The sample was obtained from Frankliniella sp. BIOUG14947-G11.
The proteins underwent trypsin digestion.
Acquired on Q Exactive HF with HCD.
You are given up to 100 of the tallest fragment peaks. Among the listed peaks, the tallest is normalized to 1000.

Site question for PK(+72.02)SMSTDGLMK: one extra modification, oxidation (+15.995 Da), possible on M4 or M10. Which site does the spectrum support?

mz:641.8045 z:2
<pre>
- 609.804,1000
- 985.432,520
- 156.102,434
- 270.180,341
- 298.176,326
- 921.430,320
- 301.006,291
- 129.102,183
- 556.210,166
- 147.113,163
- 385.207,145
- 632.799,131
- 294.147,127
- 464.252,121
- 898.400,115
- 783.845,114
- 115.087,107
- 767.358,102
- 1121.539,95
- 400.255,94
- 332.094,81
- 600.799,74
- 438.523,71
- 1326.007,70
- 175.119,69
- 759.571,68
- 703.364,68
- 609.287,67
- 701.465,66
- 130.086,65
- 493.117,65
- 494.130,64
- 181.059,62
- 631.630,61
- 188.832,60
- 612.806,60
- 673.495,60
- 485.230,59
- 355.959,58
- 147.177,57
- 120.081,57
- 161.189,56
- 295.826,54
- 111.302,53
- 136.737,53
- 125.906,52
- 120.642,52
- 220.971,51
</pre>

Checked against y2 at 294.147, y4 at 464.252 and y7 at 767.358: M10 fits, no fit for M4. site: M10 | peptide: PK(+72.02)SMSTDGLM(+15.99)K.

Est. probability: 90%
Fragment annotation:
129.102  y1-18
130.086  y1-17
147.113  y1
270.180  a2
294.147  y2
298.176  b2
385.207  b3
400.255  y4-64
464.252  y4
609.804  parent-64^2
632.799  parent-18^2
703.364  y7-64
767.358  y7
898.400  y8
921.430  y9-64
985.432  y9